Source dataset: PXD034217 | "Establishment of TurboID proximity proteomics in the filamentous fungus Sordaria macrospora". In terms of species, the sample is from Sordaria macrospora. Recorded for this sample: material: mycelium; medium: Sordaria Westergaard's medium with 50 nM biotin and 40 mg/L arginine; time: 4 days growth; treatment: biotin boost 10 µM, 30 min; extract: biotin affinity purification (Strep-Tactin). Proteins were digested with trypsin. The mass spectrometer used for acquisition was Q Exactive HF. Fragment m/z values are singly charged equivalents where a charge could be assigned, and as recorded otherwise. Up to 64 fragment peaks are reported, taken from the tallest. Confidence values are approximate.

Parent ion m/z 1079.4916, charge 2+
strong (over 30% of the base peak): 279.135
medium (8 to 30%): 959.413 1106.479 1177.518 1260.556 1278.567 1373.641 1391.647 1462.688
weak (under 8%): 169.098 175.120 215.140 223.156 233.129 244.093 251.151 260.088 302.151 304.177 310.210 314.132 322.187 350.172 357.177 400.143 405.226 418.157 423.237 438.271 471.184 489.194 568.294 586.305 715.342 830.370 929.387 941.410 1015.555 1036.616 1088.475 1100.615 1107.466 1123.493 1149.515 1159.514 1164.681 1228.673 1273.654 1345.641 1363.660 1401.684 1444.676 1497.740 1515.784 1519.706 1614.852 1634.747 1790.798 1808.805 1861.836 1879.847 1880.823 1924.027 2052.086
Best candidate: HIATYEDEFATLAGDSSAPY
Probability correct: 0.99
Chemical formula: C96H136N22O35 | Share of listed intensity explained: 82% | Backbone bonds with an ion: 16 of 19 | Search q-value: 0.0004 | Source protein: Elongation factor 1-beta (SMACR_07431, A0A8S8ZQ80) | Position in protein: 59-78 | Species: Sordaria macrospora | Measured neutral mass: 2156.969 Da | Termini: one end was not made by the enzyme
Fragment matches:
169.098: internal AP
215.140: internal TL
223.156: a2
244.093: internal AGD
251.151: b2
260.088: internal GDS
279.135: y2
304.177: b3-18
322.187: b3
350.172: y3
357.177: internal LAGD
405.226: b4-18
423.237: b4
568.294: b5-18
586.305: b5
715.342: b6
830.370: b7
941.410: b8-18
959.413: b8
1088.475: b9-18
1106.479: b9
1159.514: b10-18
1177.518: b10
1260.556: b11-18
1278.567: b11
1363.660: a12
1373.641: b12-18
1391.647: b12
1444.676: b13-18
1462.688: b13
1519.706: b14
1634.747: b15
1790.798: b17-18
1808.805: b17
1861.836: b18-18
1879.847: b18